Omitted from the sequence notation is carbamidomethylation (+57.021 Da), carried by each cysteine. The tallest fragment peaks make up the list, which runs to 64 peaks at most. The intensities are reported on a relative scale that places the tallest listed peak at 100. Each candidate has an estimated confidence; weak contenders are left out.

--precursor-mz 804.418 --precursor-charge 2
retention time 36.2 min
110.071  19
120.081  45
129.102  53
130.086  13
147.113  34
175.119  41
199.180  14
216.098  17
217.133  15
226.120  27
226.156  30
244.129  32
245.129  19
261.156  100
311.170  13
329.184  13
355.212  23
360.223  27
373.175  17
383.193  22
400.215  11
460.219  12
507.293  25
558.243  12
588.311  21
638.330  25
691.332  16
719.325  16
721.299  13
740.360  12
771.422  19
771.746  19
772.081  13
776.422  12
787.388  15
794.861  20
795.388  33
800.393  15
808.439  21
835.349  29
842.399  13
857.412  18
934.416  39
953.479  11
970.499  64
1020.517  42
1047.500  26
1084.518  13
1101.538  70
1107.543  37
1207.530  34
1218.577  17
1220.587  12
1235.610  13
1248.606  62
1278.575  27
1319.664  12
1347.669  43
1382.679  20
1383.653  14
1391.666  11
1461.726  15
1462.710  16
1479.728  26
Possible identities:
1. KPFQSPDGIMFVNK (almost certain, 99%)
PTMs: none
Molecular formula: C74H114N18O20S
Calculated monoisotopic mass: 1606.8177 Da
Intensity explained: 65%
Cleavages seen: 12 of 13
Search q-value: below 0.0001
Taxon: Bos taurus
Observed mass: 1606.821 Da
Fragment matches:
  147.113 y1
  261.156 y2
  360.223 y3
  507.293 y4
  638.330 y5
  808.439 y7
  1020.517 y9
  1107.543 y10
  1235.610 y11
  1382.679 y12
  1479.728 y13
  740.360 y13^2+
  226.156 b2
  588.311 b5
  800.393 b7
  857.412 b8
  970.499 b9
  1101.538 b10
  1248.606 b11
  1347.669 b12
  1461.726 b13
  129.102 y1-18
  130.086 y1-17
  244.129 y2-17
  1218.577 y11-17
  1462.710 y13-17
  355.212 b3-18
  953.479 b9-17
  1084.518 b10-17
  216.098 int. QS
  217.133 int. PF-28
  245.129 int. PF
  383.193 int. PDGI
  460.219 int. PFQS
  120.081 Imm-F

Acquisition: Origin (species): Bos taurus. Sample conditions: strain: Holstein; material: rumen epithelium. Protein cleavage by trypsin. Which instrument and fragmentation? Q Exactive HF and HCD.